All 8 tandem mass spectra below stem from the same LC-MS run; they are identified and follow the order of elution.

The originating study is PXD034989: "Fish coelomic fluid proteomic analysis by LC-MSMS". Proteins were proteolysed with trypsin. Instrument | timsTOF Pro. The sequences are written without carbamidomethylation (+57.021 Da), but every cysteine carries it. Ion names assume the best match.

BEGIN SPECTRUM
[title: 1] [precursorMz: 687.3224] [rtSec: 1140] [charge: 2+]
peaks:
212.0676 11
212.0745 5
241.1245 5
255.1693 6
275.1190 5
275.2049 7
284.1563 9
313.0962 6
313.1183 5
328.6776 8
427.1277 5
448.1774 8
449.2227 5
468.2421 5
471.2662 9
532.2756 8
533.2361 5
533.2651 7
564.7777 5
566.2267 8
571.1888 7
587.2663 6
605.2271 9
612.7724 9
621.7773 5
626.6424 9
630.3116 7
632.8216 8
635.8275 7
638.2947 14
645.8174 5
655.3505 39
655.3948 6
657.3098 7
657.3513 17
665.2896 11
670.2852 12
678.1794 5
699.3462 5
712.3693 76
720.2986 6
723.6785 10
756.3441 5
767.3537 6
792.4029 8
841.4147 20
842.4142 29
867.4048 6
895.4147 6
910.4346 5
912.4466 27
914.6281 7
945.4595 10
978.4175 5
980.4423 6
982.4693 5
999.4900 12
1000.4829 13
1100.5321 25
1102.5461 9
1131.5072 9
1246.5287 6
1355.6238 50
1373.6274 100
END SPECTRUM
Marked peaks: 712.3693 y8, 655.3505 y7, 912.4466 y10, 1100.5321 y12, 841.4147 y9, 999.4900 y11, 471.2662 y5, 895.4147 y10-NH3, 621.7773 y13-H2O++, 533.2361 b5, 982.4693 y11-NH3
Peptide: LCTSAEGPSGAAPR
Match probability: 0.99
Backbone bonds with an ion: 7 of 13
Neutral mass: 1372.630 Da
Residues whose order the peaks leave open: L1-C2, P8-S9, G10-R14

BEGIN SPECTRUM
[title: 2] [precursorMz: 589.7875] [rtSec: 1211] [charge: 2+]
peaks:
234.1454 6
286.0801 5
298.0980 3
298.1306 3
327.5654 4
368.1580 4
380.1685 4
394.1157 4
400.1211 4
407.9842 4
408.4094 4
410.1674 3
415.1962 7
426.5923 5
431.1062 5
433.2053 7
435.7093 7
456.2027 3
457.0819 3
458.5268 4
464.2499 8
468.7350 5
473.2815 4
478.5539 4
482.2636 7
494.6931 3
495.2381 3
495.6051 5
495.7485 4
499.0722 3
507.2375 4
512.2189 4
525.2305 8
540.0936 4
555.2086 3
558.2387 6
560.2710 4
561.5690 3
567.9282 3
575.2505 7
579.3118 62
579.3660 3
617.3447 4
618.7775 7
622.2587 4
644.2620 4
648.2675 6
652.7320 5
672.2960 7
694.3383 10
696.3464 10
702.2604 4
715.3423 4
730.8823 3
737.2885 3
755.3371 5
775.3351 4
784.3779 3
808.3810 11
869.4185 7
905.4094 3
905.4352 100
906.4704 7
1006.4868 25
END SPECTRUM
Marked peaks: 905.4352 y8, 579.3118 y5, 1006.4868 y9, 808.3810 y7, 694.3383 y6, 464.2499 y4-H2O, 525.2305 internal PNDPT, 482.2636 y4, 672.2960 internal PNDPTF, 433.2053 internal PTFS, 234.1454 y2, 495.2381 y9-NH3++
Peptide: TATPNDPTFSK
Match probability: 0.99
Backbone bonds with an ion: 7 of 10
Neutral mass: 1177.560 Da
Residues whose order the peaks leave open: T1-A2, T8-F9, S10-K11

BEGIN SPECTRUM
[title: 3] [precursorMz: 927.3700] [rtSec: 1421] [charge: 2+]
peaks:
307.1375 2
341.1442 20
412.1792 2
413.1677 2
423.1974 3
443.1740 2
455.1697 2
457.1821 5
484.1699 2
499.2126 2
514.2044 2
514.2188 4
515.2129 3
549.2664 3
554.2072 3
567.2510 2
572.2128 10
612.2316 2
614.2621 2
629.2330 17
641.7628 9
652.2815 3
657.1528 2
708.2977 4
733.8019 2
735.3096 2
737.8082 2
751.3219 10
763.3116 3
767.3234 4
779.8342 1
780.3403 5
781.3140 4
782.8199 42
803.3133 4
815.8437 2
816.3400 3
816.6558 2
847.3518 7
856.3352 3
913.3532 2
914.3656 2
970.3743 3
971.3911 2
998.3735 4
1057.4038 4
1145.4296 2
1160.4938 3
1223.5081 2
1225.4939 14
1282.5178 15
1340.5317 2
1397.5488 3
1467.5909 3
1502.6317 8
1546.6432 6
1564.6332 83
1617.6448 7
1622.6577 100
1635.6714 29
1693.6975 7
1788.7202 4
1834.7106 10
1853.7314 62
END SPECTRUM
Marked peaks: 1853.7314 parent, 629.2330 b7, 1225.4939 y10, 1057.4038 y8, 856.3352 y6, 549.2664 y4, 970.3743 y7, 514.2044 b6, 307.1375 y2, 443.1740 b5, 1145.4296 b12, 1340.5317 y11
Peptide: GCAPGADPASNM(ox)CELCK
Match probability: 0.90
Backbone bonds with an ion: 9 of 16
Neutral mass: 1852.725 Da
Residues whose order the peaks leave open: G1-G5, P8-A9, E14-L15, C16-K17

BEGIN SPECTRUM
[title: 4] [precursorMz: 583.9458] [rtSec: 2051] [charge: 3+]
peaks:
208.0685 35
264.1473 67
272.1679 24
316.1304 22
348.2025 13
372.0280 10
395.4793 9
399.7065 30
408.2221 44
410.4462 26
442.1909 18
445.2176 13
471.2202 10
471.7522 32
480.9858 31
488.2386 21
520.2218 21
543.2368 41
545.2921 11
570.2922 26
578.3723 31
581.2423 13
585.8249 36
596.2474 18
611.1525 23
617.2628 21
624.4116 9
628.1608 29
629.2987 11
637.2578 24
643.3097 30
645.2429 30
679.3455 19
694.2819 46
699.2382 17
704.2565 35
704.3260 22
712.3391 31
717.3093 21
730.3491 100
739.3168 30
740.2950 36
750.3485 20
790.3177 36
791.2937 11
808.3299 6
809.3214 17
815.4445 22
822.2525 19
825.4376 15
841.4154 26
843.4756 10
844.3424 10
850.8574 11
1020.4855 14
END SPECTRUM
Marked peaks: 730.3491 b7, 694.2819 y6, 790.3177 y7-H2O, 471.7522 b9++, 712.3391 b7-H2O, 637.2578 y5, 617.2628 b6, 825.4376 b8-H2O, 1020.4855 y9, 791.2937 y7-NH3, 808.3299 y7
Peptide: SGFSHTLLVNGCTNDK
Match probability: 0.90
Backbone bonds with an ion: 5 of 15
Neutral mass: 1748.816 Da
Residues whose order the peaks leave open: S1-T6, L8-V9, C12-K16

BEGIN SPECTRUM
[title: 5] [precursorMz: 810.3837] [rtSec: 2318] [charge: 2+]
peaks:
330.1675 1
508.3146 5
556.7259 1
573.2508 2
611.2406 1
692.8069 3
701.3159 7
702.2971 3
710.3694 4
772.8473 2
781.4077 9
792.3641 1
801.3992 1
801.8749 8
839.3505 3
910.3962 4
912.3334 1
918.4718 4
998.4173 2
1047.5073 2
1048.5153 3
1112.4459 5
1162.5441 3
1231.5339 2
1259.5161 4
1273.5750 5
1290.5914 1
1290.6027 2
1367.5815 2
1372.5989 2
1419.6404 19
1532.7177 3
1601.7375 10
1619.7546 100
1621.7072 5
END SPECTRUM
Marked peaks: 1619.7546 parent, 1419.6404 y12, 781.4077 y7, 801.8749 parent-NH3++, 701.3159 y12-H2O++, 1273.5750 y11-NH3, 1112.4459 b10, 508.3146 y4, 918.4718 y8, 710.3694 y6, 910.3962 b8, 1259.5161 b11, 1162.5441 y10, 1532.7177 y13, 1048.5153 y9 M+1, 702.2971 b6, 839.3505 b7, 573.2508 b5, 1047.5073 y9, 1372.5989 b12, 1290.5914 y11, 556.7259 b10++, 330.1675 b3
Peptide: SIEQDEHASDFLTK
Match probability: 0.99
Backbone bonds with an ion: 11 of 13
Neutral mass: 1618.753 Da
Residues whose order the peaks leave open: S9-D10, T13-K14

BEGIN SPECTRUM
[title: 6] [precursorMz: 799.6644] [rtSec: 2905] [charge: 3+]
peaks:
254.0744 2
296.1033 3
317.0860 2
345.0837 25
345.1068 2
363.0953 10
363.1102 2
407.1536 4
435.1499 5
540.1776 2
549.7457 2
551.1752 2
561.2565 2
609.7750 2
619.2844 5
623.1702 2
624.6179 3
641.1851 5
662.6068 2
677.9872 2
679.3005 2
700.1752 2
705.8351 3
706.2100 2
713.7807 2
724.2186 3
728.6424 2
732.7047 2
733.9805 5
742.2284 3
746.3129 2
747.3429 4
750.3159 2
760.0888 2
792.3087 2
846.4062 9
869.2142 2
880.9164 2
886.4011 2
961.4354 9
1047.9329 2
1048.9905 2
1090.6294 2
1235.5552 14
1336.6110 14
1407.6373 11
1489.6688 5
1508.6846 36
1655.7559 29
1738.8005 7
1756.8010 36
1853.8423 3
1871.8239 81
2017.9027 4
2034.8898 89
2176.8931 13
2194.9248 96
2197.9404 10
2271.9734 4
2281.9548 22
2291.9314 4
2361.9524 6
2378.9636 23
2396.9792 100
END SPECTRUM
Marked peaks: 2396.9792 parent, 2194.9248 y18, 2034.8898 y17, 1871.8239 y16, 1508.6846 y13, 1756.8010 y15, 1655.7559 y14, 345.0837 b3-H2O, 2281.9548 y19, 1336.6110 y11, 1235.5552 y10, 2176.8931 y18-H2O, 1407.6373 y12, 363.0953 b3, 846.4062 y7, 961.4354 y8, 1738.8005 y15-H2O, 641.1851 b5, 619.2844 y4, 747.3429 y6, 724.2186 b6-H2O, 742.2284 b6, 623.1702 b5-H2O, 549.7457 y9++, 609.7750 y10-NH3++, 540.1776 internal CYDT
Peptide: DSCYDTFTATHHDVGAEWER
Match probability: 0.99
Backbone bonds with an ion: 15 of 19
Neutral mass: 2395.971 Da
Residues whose order the peaks leave open: G15-A16, E17-R20

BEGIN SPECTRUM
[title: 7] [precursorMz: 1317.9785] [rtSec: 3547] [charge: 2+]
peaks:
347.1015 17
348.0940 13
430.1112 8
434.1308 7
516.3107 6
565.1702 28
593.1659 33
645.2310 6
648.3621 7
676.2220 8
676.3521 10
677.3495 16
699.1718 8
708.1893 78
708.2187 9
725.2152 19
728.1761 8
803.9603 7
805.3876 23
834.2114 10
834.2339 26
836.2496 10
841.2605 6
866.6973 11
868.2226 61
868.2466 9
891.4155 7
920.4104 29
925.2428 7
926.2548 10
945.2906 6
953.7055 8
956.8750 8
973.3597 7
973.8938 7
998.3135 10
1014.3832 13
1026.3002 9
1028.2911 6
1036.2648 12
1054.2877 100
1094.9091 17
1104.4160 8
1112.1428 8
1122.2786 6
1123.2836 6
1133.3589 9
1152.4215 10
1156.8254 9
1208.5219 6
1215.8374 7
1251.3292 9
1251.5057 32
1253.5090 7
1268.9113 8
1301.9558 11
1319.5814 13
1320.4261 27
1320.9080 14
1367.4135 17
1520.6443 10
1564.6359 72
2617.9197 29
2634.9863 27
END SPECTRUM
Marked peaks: 1054.2877 b9-NH3, 708.1893 b6-NH3, 1564.6359 y13, 868.2226 b7-NH3, 593.1659 b5-NH3, 1251.5057 y10, 920.4104 y7, 805.3876 y6, 725.2152 b6, 347.1015 internal CGE, 1094.9091 y18++, 1367.4135 b12-NH3, 1152.4215 y19++, 925.2428 b8-NH3, 645.2310 internal PDTSDE, 516.3107 y4
Peptide: CNGDYDCGEPDTSDEDECDIIR
Match probability: 0.90
Backbone bonds with an ion: 8 of 21
Neutral mass: 2633.942 Da
Residues whose order the peaks leave open: C1-G3, Y5-D6, C7-E9, P10-T12, S13-E15, E17-C18, D19-R22

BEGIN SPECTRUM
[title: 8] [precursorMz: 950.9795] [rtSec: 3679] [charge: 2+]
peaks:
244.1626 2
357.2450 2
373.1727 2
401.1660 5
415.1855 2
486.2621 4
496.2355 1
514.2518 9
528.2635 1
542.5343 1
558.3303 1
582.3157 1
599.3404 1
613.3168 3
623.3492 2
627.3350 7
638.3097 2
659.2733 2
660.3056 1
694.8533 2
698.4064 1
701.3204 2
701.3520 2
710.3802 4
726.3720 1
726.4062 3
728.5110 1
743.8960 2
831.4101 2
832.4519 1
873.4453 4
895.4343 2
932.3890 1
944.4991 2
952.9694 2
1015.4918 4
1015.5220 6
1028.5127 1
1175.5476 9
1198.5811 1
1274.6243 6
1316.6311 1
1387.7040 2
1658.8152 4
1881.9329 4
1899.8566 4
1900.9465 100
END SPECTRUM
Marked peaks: 1900.9465 parent, 514.2518 b5, 1175.5476 y10, 627.3350 b6, 1015.5220 y9, 1274.6243 y11, 401.1660 internal EGDV, 1658.8152 y15, 873.4453 y7, 710.3802 y6, 726.4062 b7, 244.1626 y2, 944.4991 y8, 415.1855 b4, 623.3492 y5, 743.8960 y13++, 1387.7040 y12, 357.2450 y3, 698.4064 a7, 599.3404 a6, 496.2355 b5-H2O, 1028.5127 b10
Peptide: IEGDVIVCAAYSHELPK
Match probability: 0.99
Backbone bonds with an ion: 12 of 16
Neutral mass: 1899.944 Da
Residues whose order the peaks leave open: I1-E2, G3-D4, H13-E14, P16-K17